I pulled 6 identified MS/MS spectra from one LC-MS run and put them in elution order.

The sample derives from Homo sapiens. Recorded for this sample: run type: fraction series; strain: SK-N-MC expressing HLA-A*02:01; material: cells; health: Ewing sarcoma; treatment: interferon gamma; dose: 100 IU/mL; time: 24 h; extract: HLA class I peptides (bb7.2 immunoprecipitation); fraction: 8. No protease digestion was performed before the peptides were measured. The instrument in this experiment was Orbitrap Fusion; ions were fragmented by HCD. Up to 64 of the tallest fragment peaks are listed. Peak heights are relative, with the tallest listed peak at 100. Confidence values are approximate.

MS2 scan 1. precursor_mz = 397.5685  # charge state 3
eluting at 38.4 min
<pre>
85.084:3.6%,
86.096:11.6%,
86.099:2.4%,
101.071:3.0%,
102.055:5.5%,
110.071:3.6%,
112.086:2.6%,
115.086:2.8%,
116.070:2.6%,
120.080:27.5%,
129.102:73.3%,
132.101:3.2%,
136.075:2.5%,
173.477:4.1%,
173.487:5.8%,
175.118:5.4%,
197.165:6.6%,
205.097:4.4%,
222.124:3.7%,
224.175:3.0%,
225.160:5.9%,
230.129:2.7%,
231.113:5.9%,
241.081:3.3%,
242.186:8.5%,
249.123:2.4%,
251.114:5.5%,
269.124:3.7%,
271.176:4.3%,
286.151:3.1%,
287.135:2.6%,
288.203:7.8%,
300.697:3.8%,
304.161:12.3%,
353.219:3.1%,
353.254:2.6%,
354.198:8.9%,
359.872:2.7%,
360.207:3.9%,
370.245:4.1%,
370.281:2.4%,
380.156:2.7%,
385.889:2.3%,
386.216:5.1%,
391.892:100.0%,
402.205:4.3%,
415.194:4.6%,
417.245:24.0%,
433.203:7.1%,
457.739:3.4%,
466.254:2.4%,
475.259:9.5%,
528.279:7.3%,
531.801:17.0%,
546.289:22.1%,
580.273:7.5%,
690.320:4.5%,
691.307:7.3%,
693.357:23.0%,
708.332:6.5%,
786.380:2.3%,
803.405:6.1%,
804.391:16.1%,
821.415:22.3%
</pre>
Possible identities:
  KLKQFEERL | 0.99
Error: +1.5 ppm | Bonds covered: 8 of 8 | Residues whose order the peaks leave open: none
Interpreted peaks: immonium L/I = 86.096; immonium Q = 101.071; immonium E = 102.055; immonium R-NH3 = 112.086; immonium F = 120.080; y1 = 132.101; b2-H2O = 224.175; b2-NH3 = 225.160; b2 = 242.186; y2-NH3 = 271.176; internal ER = 286.151; y2 = 288.203; b3-NH3 = 353.254; internal LKQ = 370.245; b3 = 370.281; precursor-NH3 3+ = 391.892; y6-H2O 2+ = 402.205; internal EER = 415.194; y3 = 417.245; y7-H2O 2+ = 466.254; y7 2+ = 475.259; y4-H2O = 528.279; y8 2+ = 531.801; y4 = 546.289; y5 = 693.357; y6-H2O = 803.405; y6-NH3 = 804.391; y6 = 821.415

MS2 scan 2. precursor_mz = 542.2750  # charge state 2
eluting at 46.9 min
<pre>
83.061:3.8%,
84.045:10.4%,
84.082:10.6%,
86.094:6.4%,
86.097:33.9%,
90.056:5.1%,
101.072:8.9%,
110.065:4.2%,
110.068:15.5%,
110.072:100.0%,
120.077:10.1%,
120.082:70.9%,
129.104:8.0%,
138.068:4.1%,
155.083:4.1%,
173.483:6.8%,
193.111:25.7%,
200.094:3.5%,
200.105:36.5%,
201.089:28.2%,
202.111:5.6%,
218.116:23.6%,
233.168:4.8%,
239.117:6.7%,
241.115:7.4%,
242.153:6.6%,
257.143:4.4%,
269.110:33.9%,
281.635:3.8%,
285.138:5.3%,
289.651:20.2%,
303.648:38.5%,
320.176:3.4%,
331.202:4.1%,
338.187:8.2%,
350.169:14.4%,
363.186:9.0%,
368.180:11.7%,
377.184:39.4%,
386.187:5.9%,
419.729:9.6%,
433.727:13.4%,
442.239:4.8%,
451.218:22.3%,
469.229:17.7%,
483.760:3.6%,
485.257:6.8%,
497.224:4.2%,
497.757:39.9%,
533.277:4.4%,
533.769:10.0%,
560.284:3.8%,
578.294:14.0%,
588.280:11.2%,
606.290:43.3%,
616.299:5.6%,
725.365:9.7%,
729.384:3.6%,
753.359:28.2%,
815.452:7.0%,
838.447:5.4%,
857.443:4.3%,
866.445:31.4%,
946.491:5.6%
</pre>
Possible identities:
  HMVTHFIQA | 0.99
Error: +2.1 ppm | Bonds covered: 8 of 8 | Residues whose order the peaks leave open: none
Interpreted peaks: immonium Q-NH3 = 84.045; immonium L/I = 86.097; y1 = 90.056; immonium Q = 101.072; immonium H = 110.072; immonium F = 120.082; y2-H2O = 200.105; y2-NH3 = 201.089; y2 = 218.116; internal TH = 239.117; a2 = 241.115; internal IQ = 242.153; internal HF-CO = 257.143; b2 = 269.110; internal HF = 285.138; b5 2+ = 303.648; internal VTH-H2O = 320.176; y3 = 331.202; internal VTH = 338.187; b3-H2O = 350.169; b3 = 368.180; b6 2+ = 377.184; internal THF = 386.187; b7 2+ = 433.727; b4-H2O = 451.218; b4 = 469.229; internal VTHF = 485.257; b8 2+ = 497.757; precursor-H2O 2+ = 533.277; precursor-NH3 2+ = 533.769; a5 = 578.294; b5-H2O = 588.280; b5 = 606.290; a6 = 725.365; b6 = 753.359; y7 = 815.452; a7 = 838.447; b7 = 866.445; y8 = 946.491

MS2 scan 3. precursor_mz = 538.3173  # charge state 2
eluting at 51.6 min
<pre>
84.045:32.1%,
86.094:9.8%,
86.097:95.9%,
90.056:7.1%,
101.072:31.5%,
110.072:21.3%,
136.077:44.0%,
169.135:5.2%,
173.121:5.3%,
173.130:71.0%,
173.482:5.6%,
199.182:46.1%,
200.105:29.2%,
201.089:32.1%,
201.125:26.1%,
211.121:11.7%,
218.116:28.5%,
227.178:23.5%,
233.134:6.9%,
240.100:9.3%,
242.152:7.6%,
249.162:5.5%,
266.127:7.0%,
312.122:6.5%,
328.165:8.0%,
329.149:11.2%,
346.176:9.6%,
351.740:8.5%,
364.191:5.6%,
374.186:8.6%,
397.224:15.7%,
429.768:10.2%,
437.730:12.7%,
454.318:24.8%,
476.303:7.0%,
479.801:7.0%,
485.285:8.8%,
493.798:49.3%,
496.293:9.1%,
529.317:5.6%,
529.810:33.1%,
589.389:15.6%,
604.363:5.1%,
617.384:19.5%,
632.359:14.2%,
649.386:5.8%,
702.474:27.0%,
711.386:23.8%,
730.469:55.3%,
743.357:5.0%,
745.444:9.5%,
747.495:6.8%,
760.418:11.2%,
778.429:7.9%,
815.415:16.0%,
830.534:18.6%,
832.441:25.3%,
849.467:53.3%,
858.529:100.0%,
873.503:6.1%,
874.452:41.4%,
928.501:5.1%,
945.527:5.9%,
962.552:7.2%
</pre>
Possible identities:
  LLARYIQQA | 0.99
Error: +1.4 ppm | Bonds covered: 8 of 8 | Residues whose order the peaks leave open: none
Interpreted peaks: immonium Q-NH3 = 84.045; immonium L/I = 86.097; y1 = 90.056; immonium Q = 101.072; immonium Y = 136.077; a2 = 199.182; y2-H2O = 200.105; y2-NH3 = 201.089; y2 = 218.116; b2 = 227.178; internal IQ = 242.152; y3-H2O = 328.165; y3-NH3 = 329.149; y3 = 346.176; b7 2+ = 429.768; b4 = 454.318; b8-NH3 2+ = 485.285; b8 2+ = 493.798; precursor-H2O 2+ = 529.317; precursor-NH3 2+ = 529.810; a5 = 589.389; b5 = 617.384; a6 = 702.474; b6 = 730.469; y6 = 778.429; a7 = 830.534; y7-NH3 = 832.441; y7 = 849.467; b7 = 858.529; y8-NH3 = 945.527; y8 = 962.552
Looks chimeric with: SLYSQVHQI [z=2] - b2 = 201.125; b3 = 364.191; y3 = 397.224; y4 = 496.293; y6 = 711.386; b7 = 815.415; y7 = 874.452

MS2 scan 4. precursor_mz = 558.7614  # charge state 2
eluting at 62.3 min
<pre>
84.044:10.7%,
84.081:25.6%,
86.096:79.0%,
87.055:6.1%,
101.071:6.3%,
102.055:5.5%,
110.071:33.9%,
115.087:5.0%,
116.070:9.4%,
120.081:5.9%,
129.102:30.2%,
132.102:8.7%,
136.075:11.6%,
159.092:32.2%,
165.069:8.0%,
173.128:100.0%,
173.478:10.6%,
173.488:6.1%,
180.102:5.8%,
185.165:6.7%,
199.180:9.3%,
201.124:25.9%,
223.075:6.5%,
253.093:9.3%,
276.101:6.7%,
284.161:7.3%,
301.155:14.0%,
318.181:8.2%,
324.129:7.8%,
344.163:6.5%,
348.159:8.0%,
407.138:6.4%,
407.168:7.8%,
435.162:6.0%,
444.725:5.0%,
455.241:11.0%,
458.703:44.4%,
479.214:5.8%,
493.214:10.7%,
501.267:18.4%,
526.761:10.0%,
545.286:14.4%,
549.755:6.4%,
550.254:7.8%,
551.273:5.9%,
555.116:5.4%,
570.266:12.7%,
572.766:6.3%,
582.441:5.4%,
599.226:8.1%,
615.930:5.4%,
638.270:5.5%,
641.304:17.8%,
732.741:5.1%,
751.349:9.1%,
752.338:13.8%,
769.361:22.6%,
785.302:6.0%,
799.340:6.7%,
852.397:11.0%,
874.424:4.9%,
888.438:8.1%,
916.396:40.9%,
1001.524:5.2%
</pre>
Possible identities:
  SLM(ox)QADHWL | 0.99
Error: +1.1 ppm | Bonds covered: 7 of 8 | Residues whose order the peaks leave open: S1-L2
Interpreted peaks: immonium Q-NH3 = 84.044; immonium L/I = 86.096; immonium Q = 101.071; immonium H = 110.071; y1 = 132.102; immonium W = 159.092; a2 = 173.128; b2 = 201.124; internal DH = 253.093; internal M(ox)Q = 276.101; b3-CH4SO = 284.161; y2 = 318.181; internal ADH = 324.129; b3 = 348.159; y3 = 455.241; y7 2+ = 458.703; b8 2+ = 493.214; precursor-CH4SO 2+ = 526.761; precursor-H2O 2+ = 549.755; precursor-H2O 2+ M+1 = 550.254; y4 = 570.266; y5 = 641.304; y6-H2O = 751.349; y6-NH3 = 752.338; y6 = 769.361; b7 = 799.340; y7-CH4SO = 852.397; y7 = 916.396

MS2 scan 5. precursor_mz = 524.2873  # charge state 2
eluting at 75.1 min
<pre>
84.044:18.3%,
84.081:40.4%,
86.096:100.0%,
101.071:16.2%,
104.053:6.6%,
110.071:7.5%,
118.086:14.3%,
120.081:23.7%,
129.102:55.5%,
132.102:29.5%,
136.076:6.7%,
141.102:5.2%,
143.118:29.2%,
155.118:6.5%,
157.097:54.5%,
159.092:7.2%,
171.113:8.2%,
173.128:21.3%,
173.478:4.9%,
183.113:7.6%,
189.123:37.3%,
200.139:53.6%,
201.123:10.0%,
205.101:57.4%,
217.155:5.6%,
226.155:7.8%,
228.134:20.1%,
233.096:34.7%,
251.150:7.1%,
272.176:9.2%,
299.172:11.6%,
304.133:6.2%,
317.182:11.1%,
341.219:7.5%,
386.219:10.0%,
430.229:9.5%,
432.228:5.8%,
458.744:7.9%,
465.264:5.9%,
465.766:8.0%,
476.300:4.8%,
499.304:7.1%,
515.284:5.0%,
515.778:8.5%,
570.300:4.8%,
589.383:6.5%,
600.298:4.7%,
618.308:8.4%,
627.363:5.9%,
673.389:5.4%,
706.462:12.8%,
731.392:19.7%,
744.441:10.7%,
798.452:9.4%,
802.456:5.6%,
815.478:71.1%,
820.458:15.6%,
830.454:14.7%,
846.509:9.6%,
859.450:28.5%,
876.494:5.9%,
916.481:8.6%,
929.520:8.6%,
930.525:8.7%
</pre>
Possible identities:
  TMAKWIQGL | 0.99
Error: +1.7 ppm | Bonds covered: 7 of 8 | Residues whose order the peaks leave open: T1-M2
Interpreted peaks: immonium Q-NH3 = 84.044; immonium K-NH3 = 84.081; immonium L/I = 86.096; immonium Q = 101.071; immonium M = 104.053; y1 = 132.102; immonium W = 159.092; y2 = 189.123; internal AK = 200.139; a2 = 205.101; b2 = 233.096; y3-H2O = 299.172; b3 = 304.133; y3 = 317.182; internal AKW = 386.219; b7 2+ = 430.229; b4 = 432.228; b8 2+ = 458.744; internal AKWI = 499.304; precursor-H2O 2+ = 515.284; precursor-NH3 2+ = 515.778; b5-H2O = 600.298; b5 = 618.308; b6 = 731.392; y6 = 744.441; y7-NH3 = 798.452; y7 = 815.478; b7 = 859.450
Looks chimeric with: GLNERLFVV [z=2] - y1 = 118.086; b2 = 171.113; y2 = 217.155; b5 = 570.300; b7 = 830.454; y7 = 876.494; b8 = 929.520

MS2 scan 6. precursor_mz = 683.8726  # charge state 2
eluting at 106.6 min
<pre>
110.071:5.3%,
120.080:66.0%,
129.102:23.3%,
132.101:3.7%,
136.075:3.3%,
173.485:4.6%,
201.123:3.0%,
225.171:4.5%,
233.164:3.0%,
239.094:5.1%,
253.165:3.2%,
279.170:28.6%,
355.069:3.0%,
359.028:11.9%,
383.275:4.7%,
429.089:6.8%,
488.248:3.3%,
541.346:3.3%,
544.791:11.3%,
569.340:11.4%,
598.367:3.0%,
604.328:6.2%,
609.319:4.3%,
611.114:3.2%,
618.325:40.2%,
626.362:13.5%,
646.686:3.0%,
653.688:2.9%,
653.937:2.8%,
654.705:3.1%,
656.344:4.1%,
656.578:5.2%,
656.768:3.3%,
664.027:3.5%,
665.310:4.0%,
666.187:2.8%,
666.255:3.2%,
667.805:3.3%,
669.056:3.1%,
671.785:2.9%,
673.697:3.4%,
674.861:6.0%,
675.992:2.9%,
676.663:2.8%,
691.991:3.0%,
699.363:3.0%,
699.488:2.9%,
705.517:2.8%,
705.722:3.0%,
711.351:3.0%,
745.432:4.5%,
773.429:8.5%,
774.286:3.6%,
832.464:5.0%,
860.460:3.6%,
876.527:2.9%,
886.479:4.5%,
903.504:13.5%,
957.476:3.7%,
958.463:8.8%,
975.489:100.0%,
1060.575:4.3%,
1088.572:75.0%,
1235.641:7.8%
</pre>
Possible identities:
  RLLGEGFSDLFL | 0.99
Error: +1.0 ppm | Bonds covered: 8 of 11 | Residues whose order the peaks leave open: R1-L3, G4-E5
Interpreted peaks: immonium F = 120.080; y1 = 132.101; b2-NH3 = 253.165; y2 = 279.170; b3 = 383.275; b9 2+ = 488.248; a5 = 541.346; b10 2+ = 544.791; b5 = 569.340; a6 = 598.367; b11-H2O 2+ = 609.319; b11 2+ = 618.325; b6 = 626.362; precursor-H2O 2+ = 674.861; a7 = 745.432; b7 = 773.429; a8 = 832.464; b8 = 860.460; b9-H2O = 957.476; b9-NH3 = 958.463; b9 = 975.489; a10 = 1060.575; b10 = 1088.572; b11 = 1235.641